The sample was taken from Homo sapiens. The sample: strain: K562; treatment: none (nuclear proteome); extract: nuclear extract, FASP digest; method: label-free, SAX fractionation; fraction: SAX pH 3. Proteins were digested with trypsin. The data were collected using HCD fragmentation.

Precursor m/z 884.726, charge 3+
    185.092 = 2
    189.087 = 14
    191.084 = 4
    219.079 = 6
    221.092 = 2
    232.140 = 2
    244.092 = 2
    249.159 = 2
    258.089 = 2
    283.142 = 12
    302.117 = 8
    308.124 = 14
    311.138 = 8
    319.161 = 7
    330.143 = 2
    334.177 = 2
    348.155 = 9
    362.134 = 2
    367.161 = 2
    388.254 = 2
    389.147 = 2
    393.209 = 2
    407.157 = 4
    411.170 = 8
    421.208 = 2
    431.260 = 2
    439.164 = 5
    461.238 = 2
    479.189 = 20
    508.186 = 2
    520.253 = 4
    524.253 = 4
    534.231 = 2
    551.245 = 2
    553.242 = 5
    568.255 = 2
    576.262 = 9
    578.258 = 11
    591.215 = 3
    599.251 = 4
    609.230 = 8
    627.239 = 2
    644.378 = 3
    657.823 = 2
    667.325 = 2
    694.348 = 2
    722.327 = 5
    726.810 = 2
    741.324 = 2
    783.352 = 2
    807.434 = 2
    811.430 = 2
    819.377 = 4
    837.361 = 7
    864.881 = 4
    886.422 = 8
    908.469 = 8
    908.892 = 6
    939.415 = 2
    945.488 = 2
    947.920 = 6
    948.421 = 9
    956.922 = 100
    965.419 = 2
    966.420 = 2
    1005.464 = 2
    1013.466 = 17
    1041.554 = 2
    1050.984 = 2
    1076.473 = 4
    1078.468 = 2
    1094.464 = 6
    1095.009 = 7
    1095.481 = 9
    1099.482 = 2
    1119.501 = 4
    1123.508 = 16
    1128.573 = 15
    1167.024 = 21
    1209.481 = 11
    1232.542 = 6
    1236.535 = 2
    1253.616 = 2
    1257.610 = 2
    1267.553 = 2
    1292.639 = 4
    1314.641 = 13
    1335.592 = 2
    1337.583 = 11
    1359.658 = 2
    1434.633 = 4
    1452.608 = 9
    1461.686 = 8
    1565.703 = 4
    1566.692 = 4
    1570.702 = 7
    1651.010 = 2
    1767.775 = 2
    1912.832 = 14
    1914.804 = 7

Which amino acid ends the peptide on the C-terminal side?
Lysine (K).

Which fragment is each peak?
319.161: y3 +GDK
479.189: y4 +C(+57.02)
578.258: y5 +V
837.361: y7 +C(+57.02)V
965.419: y8 +Q
1094.464: y9 +E
1209.481: y10 +D
1337.583: y11 +K
1452.608: y12 +D
726.810: y12^2+
1565.703: y13 +L
783.352: y13^2+
864.881: y14^2+ +Y
1912.832: y16 +PS
956.922: y16^2+
1013.466: y17^2+ +I
1095.009: y18^2+ +Y
1123.508: y19^2+ +G
1167.024: y20^2+ +S
1232.542: y21^2+ +M
189.087: b2 +TS
407.157: b4 +MS
627.239: b6 +GY
947.920: y16-H2O^2+
948.421: y16-NH3^2+
1267.553: y22-NH3^2+
302.117: b3-H2O
389.147: b4-H2O
609.230: b6-H2O
722.327: b7-H2O
819.377: b8-H2O
599.251: a6
185.092: int PS
191.084: int SM-CO
219.079: int SM
221.092: int GY
308.124: int SGY
330.143: int PSY-H2O
334.177: int GYI
348.155: int PSY
421.208: int SGYI
439.164: int MSGY
461.238: int YIPS
576.262: int PSYLD
966.420: y8 iso1

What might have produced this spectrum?
TSMSGYIPSYLDKDEQC(+57.02)VVC(+57.02)GDK, high, 99%

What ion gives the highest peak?
m/z 956.922 represents y16^2+, namely the last 16 residues (PSYLDKDEQCVVCGDK), charge 2+.

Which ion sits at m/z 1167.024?
m/z: 1167.024 | Ion: y20^2+ | Description: the last 20 residues (SGYIPSYLDKDEQCVVCGDK), charge 2+